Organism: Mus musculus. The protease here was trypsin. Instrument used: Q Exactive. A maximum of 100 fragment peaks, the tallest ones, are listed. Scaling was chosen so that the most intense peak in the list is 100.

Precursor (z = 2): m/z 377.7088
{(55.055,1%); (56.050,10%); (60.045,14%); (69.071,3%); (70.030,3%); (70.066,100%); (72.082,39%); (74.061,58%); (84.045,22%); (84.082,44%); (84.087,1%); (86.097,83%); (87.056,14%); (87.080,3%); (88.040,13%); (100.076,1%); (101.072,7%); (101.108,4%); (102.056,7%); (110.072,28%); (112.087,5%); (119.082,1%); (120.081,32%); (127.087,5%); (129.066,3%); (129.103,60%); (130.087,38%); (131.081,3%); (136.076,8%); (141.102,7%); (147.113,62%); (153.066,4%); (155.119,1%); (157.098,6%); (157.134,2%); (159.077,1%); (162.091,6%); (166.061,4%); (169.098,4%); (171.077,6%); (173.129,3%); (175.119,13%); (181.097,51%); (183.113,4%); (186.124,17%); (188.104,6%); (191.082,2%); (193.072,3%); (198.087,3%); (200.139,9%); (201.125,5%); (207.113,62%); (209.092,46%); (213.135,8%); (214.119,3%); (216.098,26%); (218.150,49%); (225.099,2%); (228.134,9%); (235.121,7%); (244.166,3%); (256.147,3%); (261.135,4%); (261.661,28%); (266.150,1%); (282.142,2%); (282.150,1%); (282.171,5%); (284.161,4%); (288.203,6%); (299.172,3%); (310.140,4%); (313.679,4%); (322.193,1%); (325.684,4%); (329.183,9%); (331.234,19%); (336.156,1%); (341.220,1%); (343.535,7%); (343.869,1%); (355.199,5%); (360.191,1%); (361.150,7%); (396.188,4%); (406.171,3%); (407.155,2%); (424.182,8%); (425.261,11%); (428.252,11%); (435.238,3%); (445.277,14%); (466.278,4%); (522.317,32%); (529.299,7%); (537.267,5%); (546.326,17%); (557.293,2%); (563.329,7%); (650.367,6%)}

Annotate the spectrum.
  147.113 y(1)
  218.150 y(2)
  331.234 y(3)
  445.277 y(4)
  546.326 y(5)
  322.193 y(6)²⁺
  209.092 b(2)
  310.140 b(3)
  424.182 b(4)
  537.267 b(5)
  129.103 y(1)-H2O
  130.087 y(1)-NH3
  200.139 y(2)-H2O
  201.125 y(2)-NH3
  428.252 y(4)-NH3
  529.299 y(5)-NH3
  313.679 y(6)-NH3²⁺
  191.082 b(2)-H2O
  406.171 b(4)-H2O
  407.155 b(4)-NH3
  84.045 a(1)
  181.097 a(2)
  282.142 a(3)
  396.188 a(4)
  188.104 int TN-CO
  198.087 int TN-H2O
  216.098 int TN
  228.134 int NL
  299.172 int NLA
  329.183 int TNL
  70.066 imm P
  74.061 imm T
  84.082 imm K-NH3
  86.097 imm L/I
  87.056 imm N
  101.072 imm Q
  101.108 imm K

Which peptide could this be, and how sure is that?
[Gln->pyro-Glu]-QPTNLAK, 0.99

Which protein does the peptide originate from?
LOC72520 protein (LOC72520, Q811J2), residues 395 to 401.